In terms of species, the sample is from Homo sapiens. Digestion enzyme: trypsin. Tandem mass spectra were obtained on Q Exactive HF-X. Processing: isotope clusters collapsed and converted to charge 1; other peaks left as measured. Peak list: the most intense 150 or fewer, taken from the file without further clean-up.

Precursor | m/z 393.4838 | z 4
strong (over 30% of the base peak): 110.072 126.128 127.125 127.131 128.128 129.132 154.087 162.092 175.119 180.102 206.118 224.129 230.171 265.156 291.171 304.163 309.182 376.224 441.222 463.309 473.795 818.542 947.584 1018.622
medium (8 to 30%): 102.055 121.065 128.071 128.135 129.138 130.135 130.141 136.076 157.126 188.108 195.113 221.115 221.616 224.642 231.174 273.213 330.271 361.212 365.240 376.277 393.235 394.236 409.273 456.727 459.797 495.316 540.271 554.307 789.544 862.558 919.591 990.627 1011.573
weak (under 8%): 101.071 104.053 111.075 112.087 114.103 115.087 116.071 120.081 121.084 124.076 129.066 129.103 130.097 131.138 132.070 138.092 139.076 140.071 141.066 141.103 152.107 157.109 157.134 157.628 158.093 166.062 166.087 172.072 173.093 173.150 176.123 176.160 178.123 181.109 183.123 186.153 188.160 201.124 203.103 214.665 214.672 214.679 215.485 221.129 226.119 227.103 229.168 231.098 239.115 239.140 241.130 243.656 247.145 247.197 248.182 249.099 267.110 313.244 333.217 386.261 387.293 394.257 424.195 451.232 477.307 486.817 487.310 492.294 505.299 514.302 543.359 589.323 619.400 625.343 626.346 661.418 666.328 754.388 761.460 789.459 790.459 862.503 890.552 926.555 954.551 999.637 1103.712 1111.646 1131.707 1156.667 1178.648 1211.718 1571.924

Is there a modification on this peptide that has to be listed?
Yes, list a TMT 6/10/11-plex tag on the N-terminus and a TMT 6/10/11-plex tag on K3.

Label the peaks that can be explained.
175.12: y1, 304.16: y2, 441.22: y3, 221.12: y3^2, 554.31: y4, 625.34: y5, 754.39: y6, 1111.65: y7, 361.21: b1, 409.27: b3^2, 473.80: b4^2, 157.11: y1-H2O, 158.09: y1-NH3, 424.20: y3-NH3, 333.22: a1, 789.54: a3, 451.23: int(EALH), 102.06: imm E, 104.05: imm M, 110.07: imm H, 112.09: imm R-NH3, 230.17: whole tag, 126.13: tag reporter, 127.13: tag reporter, 127.13: tag reporter, 128.13: tag reporter, 128.14: tag reporter, 129.13: tag reporter, 129.14: tag reporter, 130.14: tag reporter, 130.14: tag reporter, 131.14: tag reporter, 111.08: imm H M+1, 176.12: y1 M+1, 221.62: y3^2 M+1, 231.17: whole tag M+1

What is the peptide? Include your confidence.
#1 [TMT6plex]-MVK[TMT6plex]EALHER - almost certain

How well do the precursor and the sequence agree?
By calculation the m/z is 393.4839, which means an error of -0.4 ppm.

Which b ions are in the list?
b1, b3 and b4.

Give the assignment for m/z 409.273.
Assignment for m/z 409.273: b3^2, i.e. the first 3 residues (MVK), charge 2+.

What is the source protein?
Glycerol-3-phosphate dehydrogenase, mitochondrial (GPD2, P43304), residues 136 to 144.